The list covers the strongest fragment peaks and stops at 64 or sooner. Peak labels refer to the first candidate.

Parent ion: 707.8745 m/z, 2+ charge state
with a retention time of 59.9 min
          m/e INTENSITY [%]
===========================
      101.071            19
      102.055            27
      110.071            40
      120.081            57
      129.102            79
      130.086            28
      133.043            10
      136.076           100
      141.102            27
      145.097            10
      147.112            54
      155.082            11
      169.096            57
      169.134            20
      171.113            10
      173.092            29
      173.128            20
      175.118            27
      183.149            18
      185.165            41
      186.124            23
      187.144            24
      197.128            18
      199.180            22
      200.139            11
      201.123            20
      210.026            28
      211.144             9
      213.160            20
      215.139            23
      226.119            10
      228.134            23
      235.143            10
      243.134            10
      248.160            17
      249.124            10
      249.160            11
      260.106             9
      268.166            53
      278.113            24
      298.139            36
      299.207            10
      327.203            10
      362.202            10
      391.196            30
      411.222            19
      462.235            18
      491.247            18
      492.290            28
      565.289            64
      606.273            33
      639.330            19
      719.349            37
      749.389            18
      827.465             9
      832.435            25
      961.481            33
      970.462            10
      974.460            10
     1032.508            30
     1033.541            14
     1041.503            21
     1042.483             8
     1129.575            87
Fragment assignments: y1 +K (147.112), y2 +T (248.160), y3 +N (362.202), y4 +E (491.247), y5 +D (606.273), y6 +L (719.349), y7 +L (832.435), y8 +E (961.481), y9 +A (1032.508), y10 +P (1129.575), y10(2+) (565.289), b2 +AT (173.092), y1-H2O (129.102), y1-NH3 (130.086), b2-H2O (155.082), b3-H2O (268.166), a2 (145.097), int PAE (298.139), int IPAE (411.222), int PAELLD (639.330), immonium E (102.055)
Leading candidate: ATIPAELLDENTK
Est. probability: 99%
Chemical formula: C61H103N15O23 | Calculated monoisotopic mass: 1413.7351 Da | Precursor mass error: -0.5 ppm | Intensity explained: 44% | Neutral mass: 1413.734 Da | Order not fixed by the main ion series: A1-T2

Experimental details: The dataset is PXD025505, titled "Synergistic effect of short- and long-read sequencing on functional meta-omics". The protease here was trypsin. The mass spectrometer used for acquisition was Q Exactive HF.